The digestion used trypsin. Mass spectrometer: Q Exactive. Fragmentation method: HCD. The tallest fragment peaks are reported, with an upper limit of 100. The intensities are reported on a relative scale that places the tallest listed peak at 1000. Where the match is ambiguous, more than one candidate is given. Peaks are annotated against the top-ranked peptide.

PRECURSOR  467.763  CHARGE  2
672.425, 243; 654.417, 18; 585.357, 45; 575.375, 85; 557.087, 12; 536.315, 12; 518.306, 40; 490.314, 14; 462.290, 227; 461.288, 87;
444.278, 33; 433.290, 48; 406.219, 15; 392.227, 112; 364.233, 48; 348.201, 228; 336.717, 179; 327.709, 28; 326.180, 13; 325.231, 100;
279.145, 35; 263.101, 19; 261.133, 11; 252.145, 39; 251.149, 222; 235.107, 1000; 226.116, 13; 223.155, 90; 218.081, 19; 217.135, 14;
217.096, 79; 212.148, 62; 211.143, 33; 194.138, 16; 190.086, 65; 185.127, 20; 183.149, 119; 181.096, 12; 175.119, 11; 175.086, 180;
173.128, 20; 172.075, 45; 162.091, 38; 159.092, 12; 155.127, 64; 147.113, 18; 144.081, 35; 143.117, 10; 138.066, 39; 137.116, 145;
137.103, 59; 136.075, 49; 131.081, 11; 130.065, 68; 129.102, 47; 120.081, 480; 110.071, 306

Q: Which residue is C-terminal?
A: Lysine, K.

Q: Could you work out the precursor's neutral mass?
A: Evaluating 2 × (m/z − 1.00728) gives 933.511 Da.

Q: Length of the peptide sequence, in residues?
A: Its length is 8 residues.

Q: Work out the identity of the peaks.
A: 155.13 = y1 +K[Label:13C(6)15N(2)], 212.15 = y2 +G, 325.23 = y3 +L, 462.29 = y4 +H, 575.38 = y5 +L, 672.43 = y6 +P, 336.72 = y6^2, 263.10 = b2 +DF, 137.12 = y1-H2O, 194.14 = y2-H2O, 444.28 = y4-H2O, 235.11 = a2, 183.15 = PL-CO internal, 211.14 = PL internal, 223.16 = LH-CO internal, 251.15 = LH internal, 348.20 = PLH internal, 364.23 = LHL internal, 461.29 = PLHL internal, 518.31 = PLHLG internal, 110.07 = immonium H, 120.08 = immonium F

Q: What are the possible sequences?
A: DFPLHLGK[Label:13C(6)15N(2)] [high, 90%]

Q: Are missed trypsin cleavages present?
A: None were missed.

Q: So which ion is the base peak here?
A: It is a2 at m/z 235.107: the first 2 residues (DF), charge 1+, minus CO.

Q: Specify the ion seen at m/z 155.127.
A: mz=155.127; ion=y1; description=the last residue (K), charge 1+

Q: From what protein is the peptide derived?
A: Mediator of DNA damage checkpoint protein 1 (MDC1, Q14676), residues 46 to 53.